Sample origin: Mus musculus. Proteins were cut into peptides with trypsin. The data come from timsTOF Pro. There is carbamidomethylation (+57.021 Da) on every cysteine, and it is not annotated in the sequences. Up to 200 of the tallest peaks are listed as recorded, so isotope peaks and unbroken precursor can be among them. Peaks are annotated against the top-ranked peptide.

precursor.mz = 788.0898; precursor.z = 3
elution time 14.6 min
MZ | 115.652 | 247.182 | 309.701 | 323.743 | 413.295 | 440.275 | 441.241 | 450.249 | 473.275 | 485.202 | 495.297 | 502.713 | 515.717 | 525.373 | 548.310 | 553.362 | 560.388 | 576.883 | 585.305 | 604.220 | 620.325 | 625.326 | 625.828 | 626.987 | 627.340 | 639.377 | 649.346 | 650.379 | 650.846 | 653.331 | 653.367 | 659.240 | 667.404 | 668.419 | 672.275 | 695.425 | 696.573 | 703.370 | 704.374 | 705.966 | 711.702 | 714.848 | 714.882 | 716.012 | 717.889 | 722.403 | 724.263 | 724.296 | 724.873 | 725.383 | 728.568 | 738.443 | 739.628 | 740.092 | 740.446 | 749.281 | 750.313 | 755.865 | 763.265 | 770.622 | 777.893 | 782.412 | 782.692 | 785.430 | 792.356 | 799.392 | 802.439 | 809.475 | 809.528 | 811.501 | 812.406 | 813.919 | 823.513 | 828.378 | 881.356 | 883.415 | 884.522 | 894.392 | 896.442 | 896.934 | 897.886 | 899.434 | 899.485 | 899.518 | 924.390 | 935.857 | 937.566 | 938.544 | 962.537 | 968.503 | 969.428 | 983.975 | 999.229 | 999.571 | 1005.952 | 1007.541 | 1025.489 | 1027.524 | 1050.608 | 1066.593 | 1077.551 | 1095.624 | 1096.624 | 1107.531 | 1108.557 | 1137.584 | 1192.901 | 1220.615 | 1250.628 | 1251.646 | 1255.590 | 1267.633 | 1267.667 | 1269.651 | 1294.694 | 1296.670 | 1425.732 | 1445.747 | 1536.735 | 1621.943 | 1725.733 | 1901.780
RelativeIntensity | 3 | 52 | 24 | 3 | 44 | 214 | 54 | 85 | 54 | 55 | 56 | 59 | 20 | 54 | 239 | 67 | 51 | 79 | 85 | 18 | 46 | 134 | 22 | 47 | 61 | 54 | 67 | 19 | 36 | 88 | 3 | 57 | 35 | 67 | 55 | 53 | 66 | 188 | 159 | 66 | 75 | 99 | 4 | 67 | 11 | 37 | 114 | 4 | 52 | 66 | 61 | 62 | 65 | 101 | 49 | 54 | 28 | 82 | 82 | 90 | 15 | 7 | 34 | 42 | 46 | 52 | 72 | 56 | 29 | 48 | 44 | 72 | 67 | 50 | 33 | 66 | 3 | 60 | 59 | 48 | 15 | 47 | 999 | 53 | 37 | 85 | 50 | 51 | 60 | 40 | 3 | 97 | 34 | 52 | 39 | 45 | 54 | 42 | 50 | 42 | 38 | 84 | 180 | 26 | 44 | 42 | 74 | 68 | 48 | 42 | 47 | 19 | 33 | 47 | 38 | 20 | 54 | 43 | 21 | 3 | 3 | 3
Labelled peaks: 473.28 [y4] | 703.37 [y6] | 802.44 [y7] | 899.49 [y8] | 450.25 [y8++] | 1095.62 [y10] | 548.31 [y10++] | 1296.67 [y12] | 1425.73 [y13] | 553.36 [b5] | 667.40 [b6] | 738.44 [b7] | 809.48 [b8] | 1066.59 [b10] | 1267.67 [b12] | 585.31 [y5-NH3] | 785.43 [y7-NH3] | 441.24 [y8-H2O++] | 1536.74 [y14-NH3] | 896.44 [y17-H2O++] | 650.38 [b6-NH3] | 1250.63 [b12-NH3] | 1445.75 [b14-H2O] | 525.37 [a5] | 782.41 [precursor-NH3+++] | 704.37 [y6 iso1]
Candidate sequences:
- VINIINAAQENSPVPVTEALNR - 99%
Chemical formula: C102H172N30O34
Mass error: -7.5 ppm
Share of listed intensity explained: 35%
Bond coverage: 11 of 21
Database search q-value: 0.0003
Measured neutral mass: 2361.248 Da
Order not shown by the fragments: V1-I5, N11-S12, P13-V14, T17-E18, A19-R22